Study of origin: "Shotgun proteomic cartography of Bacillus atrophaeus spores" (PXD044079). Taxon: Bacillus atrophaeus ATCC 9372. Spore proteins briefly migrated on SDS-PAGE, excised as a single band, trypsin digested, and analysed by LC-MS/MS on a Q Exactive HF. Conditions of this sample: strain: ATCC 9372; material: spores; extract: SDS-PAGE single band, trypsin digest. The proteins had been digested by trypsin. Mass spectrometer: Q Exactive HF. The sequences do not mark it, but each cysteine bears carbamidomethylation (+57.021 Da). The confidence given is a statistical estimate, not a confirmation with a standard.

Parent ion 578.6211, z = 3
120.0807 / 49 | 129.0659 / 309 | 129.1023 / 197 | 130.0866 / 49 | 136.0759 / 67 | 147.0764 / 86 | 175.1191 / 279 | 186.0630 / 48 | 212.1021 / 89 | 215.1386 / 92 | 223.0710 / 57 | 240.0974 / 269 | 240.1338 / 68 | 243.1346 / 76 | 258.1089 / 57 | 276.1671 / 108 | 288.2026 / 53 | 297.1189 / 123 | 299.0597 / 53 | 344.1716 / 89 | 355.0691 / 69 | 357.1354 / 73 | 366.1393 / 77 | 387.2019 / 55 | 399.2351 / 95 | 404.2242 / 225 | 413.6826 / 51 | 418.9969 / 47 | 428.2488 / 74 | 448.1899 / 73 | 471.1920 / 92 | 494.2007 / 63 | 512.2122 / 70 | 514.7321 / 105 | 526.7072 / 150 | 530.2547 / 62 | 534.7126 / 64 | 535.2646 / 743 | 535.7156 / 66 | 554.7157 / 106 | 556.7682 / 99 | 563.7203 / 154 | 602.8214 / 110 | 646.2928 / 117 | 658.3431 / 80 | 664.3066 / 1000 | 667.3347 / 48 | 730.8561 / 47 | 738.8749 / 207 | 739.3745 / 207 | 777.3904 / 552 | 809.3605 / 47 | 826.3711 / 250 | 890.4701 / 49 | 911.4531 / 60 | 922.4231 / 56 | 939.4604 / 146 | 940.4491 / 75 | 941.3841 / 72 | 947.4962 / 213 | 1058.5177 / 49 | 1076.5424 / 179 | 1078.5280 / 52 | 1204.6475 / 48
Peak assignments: y1 at 175.1191 | y2 at 276.1671 | y3 at 404.2242 | y4 at 535.2646 | y5 at 664.3066 | y6 at 777.3904 | y7 at 890.4701 | y8 at 947.4962 | y9 at 1076.5424 | y10 at 1204.6475 | y10++ at 602.8214 | y13++ at 738.8749 | b2 at 258.1089 | y3-NH3 at 387.2019 | y5-H2O at 646.2928 | y9-H2O at 1058.5177 | y9-NH3++ at 530.2547 | y11-NH3++ at 658.3431 | b2-H2O at 240.0974 | b3-H2O at 297.1189 | b5-H2O at 512.2122 | b8-H2O at 826.3711 | b8-H2O++ at 413.6826 | b9-H2O at 939.4604 | internal LE-CO at 215.1386 | internal LE at 243.1346 | internal KEGL at 428.2488 | y13++ M+1 at 739.3745
Candidate: EQGSQKEGLLEMQTR [0.99]
Theoretical neutral mass: 1732.8414 Da
Explained intensity: 65%
Backbone bonds with an ion: 11 of 14
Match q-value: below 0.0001
Residues whose order the peaks leave open: E1-Q2, G3-Q5